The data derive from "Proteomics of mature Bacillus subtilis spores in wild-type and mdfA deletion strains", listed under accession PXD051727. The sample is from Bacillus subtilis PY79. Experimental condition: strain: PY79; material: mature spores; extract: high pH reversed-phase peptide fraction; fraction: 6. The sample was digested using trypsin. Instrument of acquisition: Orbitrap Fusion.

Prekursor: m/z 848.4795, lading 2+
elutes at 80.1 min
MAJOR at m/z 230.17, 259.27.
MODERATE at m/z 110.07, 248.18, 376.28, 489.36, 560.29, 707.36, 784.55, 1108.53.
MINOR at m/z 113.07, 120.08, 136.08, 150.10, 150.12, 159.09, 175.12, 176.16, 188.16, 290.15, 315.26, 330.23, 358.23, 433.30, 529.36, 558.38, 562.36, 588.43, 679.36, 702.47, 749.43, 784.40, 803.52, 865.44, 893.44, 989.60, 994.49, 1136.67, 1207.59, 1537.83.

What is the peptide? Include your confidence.
[TMT6plex]-QSDFWTNVLK[TMT6plex] (confidence 99%)

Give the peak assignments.
376.28,y1
489.36,y2
588.43,y3
702.47,y4
803.52,y5
989.60,y6
1136.67,y7
358.23,b1
560.29,b3
707.36,b4
893.44,b5
994.49,b6
1108.53,b7
1207.59,b8
330.23,a1
679.36,a4
865.44,a5
120.08,imm. F
159.09,imm. W
230.17,intact tag

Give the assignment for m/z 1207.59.
The ion observed at m/z 1207.59 is b8. It represents the first 8 residues (QSDFWTNV), charge 1+.